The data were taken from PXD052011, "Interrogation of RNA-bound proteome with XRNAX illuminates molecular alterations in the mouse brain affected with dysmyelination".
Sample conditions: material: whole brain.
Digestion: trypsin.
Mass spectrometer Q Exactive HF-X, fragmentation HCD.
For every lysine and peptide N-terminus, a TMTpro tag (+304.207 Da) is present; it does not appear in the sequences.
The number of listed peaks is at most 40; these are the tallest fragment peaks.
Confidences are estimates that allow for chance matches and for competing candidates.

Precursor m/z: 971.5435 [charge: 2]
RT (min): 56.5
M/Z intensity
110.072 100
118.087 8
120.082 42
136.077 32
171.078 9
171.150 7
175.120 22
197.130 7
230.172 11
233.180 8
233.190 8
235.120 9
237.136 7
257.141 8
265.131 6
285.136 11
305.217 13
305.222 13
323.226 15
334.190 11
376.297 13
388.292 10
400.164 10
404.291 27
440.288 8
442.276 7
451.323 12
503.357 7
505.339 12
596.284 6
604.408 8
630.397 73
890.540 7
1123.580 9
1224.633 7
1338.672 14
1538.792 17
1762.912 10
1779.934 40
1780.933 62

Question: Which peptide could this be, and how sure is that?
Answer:
1. VTVNTAYGSN(deam)GVSVLR	confident, 98%

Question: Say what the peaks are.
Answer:
  175.120 y1
  630.397 y6
  1123.580 y11
  1224.633 y12
  1338.672 y13
  1538.792 y15
  404.291 b1
  505.339 b2
  604.408 b3
  890.540 b6
  376.297 a1
  136.077 immonium Y
  305.217 tag ion